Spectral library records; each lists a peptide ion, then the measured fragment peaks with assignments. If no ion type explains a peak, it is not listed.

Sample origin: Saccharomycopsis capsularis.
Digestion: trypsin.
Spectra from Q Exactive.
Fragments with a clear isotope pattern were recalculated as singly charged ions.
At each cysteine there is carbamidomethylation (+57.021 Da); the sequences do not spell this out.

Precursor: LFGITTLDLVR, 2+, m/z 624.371
• m/z 112.087, Int. 13 (imm R-NH3)
• m/z 120.081, Int. 885 (imm F)
• m/z 143.117, Int. 128 (GI-CO internal)
• m/z 158.092, Int. 16 (y1-NH3)
• m/z 171.112, Int. 46 (GI internal)
• m/z 175.119, Int. 205 (y1)
• m/z 205.097, Int. 52 (FG internal)
• m/z 229.119, Int. 15 (LD internal)
• m/z 233.164, Int. 1000 (a2)
• m/z 261.159, Int. 420 (b2)
• m/z 272.158, Int. 33 (GIT internal)
• m/z 290.188, Int. 18 (a3)
• m/z 318.181, Int. 545 (b3)
• m/z 387.270, Int. 248 (y3)
• m/z 502.292, Int. 83 (y4)
• m/z 615.378, Int. 99 (y5)
• m/z 716.428, Int. 241 (y6)
• m/z 799.459, Int. 30 (y7-H2O)
• m/z 817.474, Int. 834 (y7)
• m/z 930.554, Int. 93 (y8)
• m/z 970.562, Int. 29 (y9-NH3)
• m/z 987.580, Int. 820 (y9)
• m/z 1134.635, Int. 65 (y10)
Certainty: 99%

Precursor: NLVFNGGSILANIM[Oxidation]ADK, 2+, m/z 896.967
• m/z 120.081, Int. 226 (imm F)
• m/z 129.102, Int. 65 (y1-H2O)
• m/z 147.112, Int. 73 (y1)
• m/z 183.112, Int. 113 (SI-H2O internal)
• m/z 199.180, Int. 24 (IL-CO internal)
• m/z 200.139, Int. 1000 (a2)
• m/z 201.123, Int. 22 (SI internal)
• m/z 211.107, Int. 47 (b2-NH3)
• m/z 219.148, Int. 79 (VF-CO internal)
• m/z 227.174, Int. 23 (IL internal)
• m/z 228.133, Int. 867 (b2)
• m/z 247.143, Int. 69 (VF internal)
• m/z 262.115, Int. 55 (FN internal)
• m/z 262.140, Int. 44 (y2)
• m/z 299.206, Int. 51 (a3)
• m/z 309.192, Int. 54 (b3-H2O)
• m/z 310.176, Int. 115 (b3-NH3)
• m/z 327.201, Int. 872 (b3)
• m/z 333.175, Int. 107 (y3)
• m/z 361.184, Int. 22 (VFN internal)
• m/z 416.213, Int. 96 (y4-CH4SO)
• m/z 474.275, Int. 24 (b4)
• m/z 480.209, Int. 109 (y4)
• m/z 643.337, Int. 68 (y6-CH4SO)
• m/z 707.333, Int. 115 (y6)
• m/z 778.369, Int. 234 (y7)
• m/z 827.456, Int. 58 (y8-CH4SO)
• m/z 891.449, Int. 168 (y8)
• m/z 1141.615, Int. 30 (y12-CH4SO)
• m/z 1205.593, Int. 113 (y12)
• m/z 1319.653, Int. 48 (y13)
Certainty: 99%